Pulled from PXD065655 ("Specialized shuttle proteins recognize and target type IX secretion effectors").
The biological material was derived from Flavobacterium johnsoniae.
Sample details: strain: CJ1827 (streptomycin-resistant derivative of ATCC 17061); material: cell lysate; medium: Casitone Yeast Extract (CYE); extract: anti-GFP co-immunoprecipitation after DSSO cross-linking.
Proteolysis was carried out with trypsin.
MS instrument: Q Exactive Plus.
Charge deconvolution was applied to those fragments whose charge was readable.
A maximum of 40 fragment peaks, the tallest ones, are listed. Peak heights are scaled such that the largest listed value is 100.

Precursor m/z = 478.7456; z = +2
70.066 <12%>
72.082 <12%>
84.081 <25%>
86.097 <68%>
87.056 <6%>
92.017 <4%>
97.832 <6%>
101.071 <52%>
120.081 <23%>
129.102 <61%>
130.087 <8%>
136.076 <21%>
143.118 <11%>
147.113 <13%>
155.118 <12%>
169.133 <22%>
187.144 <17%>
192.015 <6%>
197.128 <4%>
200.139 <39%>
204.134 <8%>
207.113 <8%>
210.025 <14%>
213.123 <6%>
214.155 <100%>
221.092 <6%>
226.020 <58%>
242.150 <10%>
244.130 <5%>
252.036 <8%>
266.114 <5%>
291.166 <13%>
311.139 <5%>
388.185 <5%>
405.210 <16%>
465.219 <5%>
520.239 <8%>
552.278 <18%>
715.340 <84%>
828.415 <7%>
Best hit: (cam)-AIYFNSGK (good)
Chemical formula: C44H65N11O13
Theoretical neutral mass: 955.4763 Da
Mass error: +0.3 ppm
Cleavages seen: 7 of 7
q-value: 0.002
Precursor neutral mass: 955.477 Da
Peaks accounted for:
70.066 <12%> <unassigned>
72.082 <12%> <unassigned>
84.081 <25%> <Imm-K-NH3>
86.097 <68%> <Imm-L/I>
87.056 <6%> <Imm-N>
92.017 <4%> <unassigned>
97.832 <6%> <unassigned>
101.071 <52%> <a1>
120.081 <23%> <Imm-F>
129.102 <61%> <y1-H2O>
130.087 <8%> <y1-NH3>
136.076 <21%> <Imm-Y>
143.118 <11%> <unassigned>
147.113 <13%> <y1>
155.118 <12%> <unassigned>
169.133 <22%> <unassigned>
187.144 <17%> <unassigned>
192.015 <6%> <unassigned>
197.128 <4%> <unassigned>
200.139 <39%> <unassigned>
204.134 <8%> <y2>
207.113 <8%> <unassigned>
210.025 <14%> <unassigned>
213.123 <6%> <unassigned>
214.155 <100%> <a2>
221.092 <6%> <unassigned>
226.020 <58%> <unassigned>
242.150 <10%> <b2>
244.130 <5%> <unassigned>
252.036 <8%> <unassigned>
266.114 <5%> <unassigned>
291.166 <13%> <y3>
311.139 <5%> <int(YF)>
388.185 <5%> <y4-NH3>
405.210 <16%> <b3>
465.219 <5%> <unassigned>
520.239 <8%> <unassigned>
552.278 <18%> <b4>
715.340 <84%> <y6>
828.415 <7%> <y7>